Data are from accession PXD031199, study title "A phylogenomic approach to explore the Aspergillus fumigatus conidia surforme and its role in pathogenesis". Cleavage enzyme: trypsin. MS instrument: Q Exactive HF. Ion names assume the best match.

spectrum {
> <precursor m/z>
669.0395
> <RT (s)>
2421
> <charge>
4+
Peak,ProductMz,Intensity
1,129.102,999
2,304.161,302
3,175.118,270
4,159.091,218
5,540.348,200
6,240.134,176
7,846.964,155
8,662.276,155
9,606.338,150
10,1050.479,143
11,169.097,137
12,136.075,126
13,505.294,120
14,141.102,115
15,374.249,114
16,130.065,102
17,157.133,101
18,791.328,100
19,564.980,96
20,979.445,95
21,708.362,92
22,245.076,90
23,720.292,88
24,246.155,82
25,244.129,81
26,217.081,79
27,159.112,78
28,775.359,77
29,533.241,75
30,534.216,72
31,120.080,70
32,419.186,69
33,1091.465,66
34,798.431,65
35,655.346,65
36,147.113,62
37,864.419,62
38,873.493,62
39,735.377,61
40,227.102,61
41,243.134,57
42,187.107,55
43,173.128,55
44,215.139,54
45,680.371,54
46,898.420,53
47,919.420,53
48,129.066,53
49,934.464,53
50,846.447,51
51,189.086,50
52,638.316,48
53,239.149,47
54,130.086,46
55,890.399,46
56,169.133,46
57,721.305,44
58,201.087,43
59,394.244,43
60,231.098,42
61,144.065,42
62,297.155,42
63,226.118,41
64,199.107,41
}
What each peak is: 175.118 y1 +R | 246.155 y2 +A | 374.249 y3 +K | 505.294 y4 +M | 606.338 y5 +T | 735.377 y6 +E | 864.419 y7 +E | 979.445 y8 +D | 1050.479 y9 +A | 533.241 b5 | 662.276 b6 +E | 775.359 b7 +I | 890.399 b8 +D
Top candidate: SGMKEEIDEDDMDKADEETMKAR
P(correct): 99%
Modified residues: none | Chemical formula: C105H173N29O46S3 | Bond coverage: 13 of 22 | Measured neutral mass: 2672.129 Da
Probably mixed in: KQVNQGWGAQTGEKAGDKAWDDER, charge 4, m/z 669.32; its peaks: 304.161 y2 | 419.186 y3 | 534.216 y4 | 655.346 b6 | 720.292 y5 | 791.328 y6 | 919.420 y7 | 1091.465 y9